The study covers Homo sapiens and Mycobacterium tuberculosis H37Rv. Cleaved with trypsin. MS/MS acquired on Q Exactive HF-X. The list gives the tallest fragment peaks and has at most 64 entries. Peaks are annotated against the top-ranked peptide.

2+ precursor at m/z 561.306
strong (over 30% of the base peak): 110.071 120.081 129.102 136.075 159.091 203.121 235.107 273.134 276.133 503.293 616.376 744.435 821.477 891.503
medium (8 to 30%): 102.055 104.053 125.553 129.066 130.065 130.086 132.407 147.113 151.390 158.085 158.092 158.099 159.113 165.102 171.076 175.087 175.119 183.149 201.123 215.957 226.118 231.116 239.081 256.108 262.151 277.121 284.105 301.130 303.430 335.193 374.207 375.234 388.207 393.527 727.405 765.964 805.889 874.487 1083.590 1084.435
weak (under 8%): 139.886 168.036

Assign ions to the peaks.
ion	m/z
y1	175.119
y2	262.151
y3	375.234
y4	503.293
y5	616.376
y6	744.435
y7	891.503
b2	231.116
y1-NH3	158.092
y6-NH3	727.405
a2	203.121
M immonium	104.053
F immonium	120.081

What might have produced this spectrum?
MVFQIQISR
Certainty: highly likely
Close rivals: n/a

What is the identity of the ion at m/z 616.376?
That's y5 at m/z 616.376, in other words the last 5 residues (IQISR), charge 1+.

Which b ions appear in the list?
b2.

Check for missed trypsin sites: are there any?
No.

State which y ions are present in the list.
y1, y2, y3, y4, y5, y6 and y7.